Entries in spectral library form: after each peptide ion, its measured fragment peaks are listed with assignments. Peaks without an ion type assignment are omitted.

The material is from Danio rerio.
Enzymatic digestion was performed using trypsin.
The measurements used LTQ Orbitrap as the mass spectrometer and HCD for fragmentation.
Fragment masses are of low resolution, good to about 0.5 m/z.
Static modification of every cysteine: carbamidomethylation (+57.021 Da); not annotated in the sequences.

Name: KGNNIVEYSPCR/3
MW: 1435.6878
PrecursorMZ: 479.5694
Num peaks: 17
136.0 783 immonium Y
158.0 168 y1-17 or a2
175.1 999 y1
335.1 348 y2
397.2 497 b4-17 or y6-18(2+)
415.1 460 y3-17
432.1 775 y3
510.3 383 b5-17
519.3 542 y4
527.3 376 b5
626.3 175 b6 or y10(2+)
664.3 106 y5-18
682.2 557 y5
811.3 441 y6
812.2 238 y6 iso1
918.5 79 b8
987.4 46 b9-18
Estimated confidence: 99%

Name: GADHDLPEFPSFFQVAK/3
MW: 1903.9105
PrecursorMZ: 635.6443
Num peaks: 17
120.2 304 immonium F
147.1 120 y1
159.1 107 y3(2+)
381.1 100 b4
462.4 999 y8(2+)
536.0 165 y9(2+)
592.3 283 y5
609.3 665 b6
739.3 236 y6
740.4 86 y6 iso1
826.4 452 y7
835.4 585 b8
923.5 924 y8
982.4 361 b9
983.4 186 b9 iso1
1051.5 58 a10
1070.6 127 y9
Estimated confidence: 99%

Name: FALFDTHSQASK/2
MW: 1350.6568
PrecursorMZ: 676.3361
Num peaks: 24
130.1 165 y1-17
147.1 210 y1
191.1 387 a2
201.2 128 b2-18
219.2 740 b2
234.1 172 y2
332.1 331 b3
379.9 142 y7(2+)
510.9 246 y9(2+)
520.3 197 y5
567.3 812 y10(2+)
602.8 525 y11(2+)
657.3 200 y6
758.3 360 y7
759.5 89 y7 iso1
873.4 693 y8
874.3 171 y8 iso1
1020.5 999 y9
1021.4 391 y9 iso1
1118.5 81 b10
1133.5 469 y10
1134.6 147 y10 iso1
1188.5 79 b11-17
1204.6 99 y11
Estimated confidence: 99%